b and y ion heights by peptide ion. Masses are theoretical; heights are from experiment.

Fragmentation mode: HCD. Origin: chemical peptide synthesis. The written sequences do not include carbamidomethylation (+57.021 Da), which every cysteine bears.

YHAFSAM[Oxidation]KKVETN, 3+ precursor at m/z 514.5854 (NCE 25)
1023.514  1 = y9
952.435  1 = b8
865.445  1 = y7
824.340  1 = b7
718.409  4 = y6
705.348  16 = b12++
689.843  12 = y12++
677.304  5 = b6
654.824  8 = b11++
621.313  100 = y11++
606.267  2 = b5
590.314  9 = y5
585.795  13 = y10++
540.768  3 = b9++
519.235  2 = b4
512.261  6 = y9++
476.721  1 = b8++
468.745  3 = y8++
462.219  1 = y4
433.226  8 = y7++
412.673  2 = b7++
372.167  11 = b3
363.151  1 = y3
359.708  1 = y6++
339.156  1 = b6++
303.637  1 = b5++
301.130  94 = b2
234.108  14 = y2
133.061  40 = y1

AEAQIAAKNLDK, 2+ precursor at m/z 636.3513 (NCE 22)
1125.590  26 = b11
1071.616  8 = y10
872.520  37 = y8
759.436  66 = y7
688.399  24 = y6
655.341  14 = b7
617.362  15 = y5
600.833  11 = y11++
584.304  18 = b6
536.311  100 = y10++
513.267  24 = b5
500.793  16 = y9++
489.267  8 = y4
400.183  27 = b4
272.124  5 = b3
262.140  15 = y2
201.087  21 = b2
147.113  21 = y1

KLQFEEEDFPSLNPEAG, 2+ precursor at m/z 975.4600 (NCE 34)
1577.748  2 = b13
1463.705  2 = b12
1350.621  4 = b11
1263.589  1 = b10
1166.536  34 = b9
1019.468  32 = b8
904.441  9 = b7
837.904  1 = b14++
784.384  7 = y8
775.398  8 = b6
646.356  9 = b5
517.313  8 = b4
510.238  2 = b8++
487.215  9 = y5
373.172  100 = y4
370.245  10 = b3
276.119  7 = y3
242.186  3 = b2
147.076  3 = y2

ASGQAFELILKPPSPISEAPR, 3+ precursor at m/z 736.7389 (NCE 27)
1439.789  1 = b14
1404.821  1 = y13
1291.737  2 = y12
1178.653  3 = y11
1158.652  1 = b11
1069.086  2 = y20++
1050.558  50 = y10
1030.557  4 = b10
1025.570  11 = y19++
1017.549  1 = b20++
997.060  2 = y18++
953.505  8 = y9
933.030  28 = y17++
917.473  7 = b9
897.512  36 = y16++
856.452  2 = y8
823.977  23 = y15++
804.389  6 = b8
769.420  8 = y7
759.456  22 = y14++
702.914  17 = y13++
691.305  4 = b7
672.367  2 = y6
646.372  16 = y12++
589.830  32 = y11++
579.830  1 = b11++
562.262  5 = b6
559.283  4 = y5
525.783  100 = y10++
477.256  2 = y9++
472.251  1 = y4
428.730  1 = y8++
415.194  12 = b5
385.214  6 = y7++
344.156  15 = b4
343.209  3 = y3
272.172  1 = y2
216.098  1 = b3
175.119  1 = y1
172.108  1 = y3++
159.076  12 = b2

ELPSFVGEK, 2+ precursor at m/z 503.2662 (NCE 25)
876.483  1 = y8
763.398  33 = y7
673.356  1 = b6
666.346  5 = y6
579.314  3 = y5
438.745  1 = y8++
432.245  2 = y4
427.219  1 = b4
382.203  100 = y7++
340.187  1 = b3
333.177  3 = y3
276.155  1 = y2
243.134  8 = b2
147.113  1 = y1

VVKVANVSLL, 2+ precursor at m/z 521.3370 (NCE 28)
942.598  7 = y9
910.572  41 = b9
843.530  52 = y8
797.488  98 = b8
715.435  2 = y7
710.456  44 = b7
616.366  2 = y6
611.388  24 = b6
545.329  5 = y5
497.345  18 = b5
455.790  7 = b9++
431.286  5 = y4
426.307  10 = b4
399.248  46 = b8++
355.732  21 = b7++
332.218  18 = y3
327.239  7 = b3
306.197  3 = b6++
245.186  100 = y2
199.144  45 = b2
132.102  63 = y1

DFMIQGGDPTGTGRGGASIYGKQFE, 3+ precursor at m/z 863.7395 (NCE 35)
1099.542  4 = y10
1042.520  6 = y9
1041.996  6 = y21++
977.966  8 = y20++
863.431  72 = y17++
771.367  8 = y6
764.381  4 = y15++
685.347  3 = y13++
656.836  2 = y12++
608.304  12 = y5
551.282  6 = y4
507.227  6 = b4
423.187  6 = y3
394.143  50 = b3
295.129  6 = y2
263.103  100 = b2
148.060  20 = y1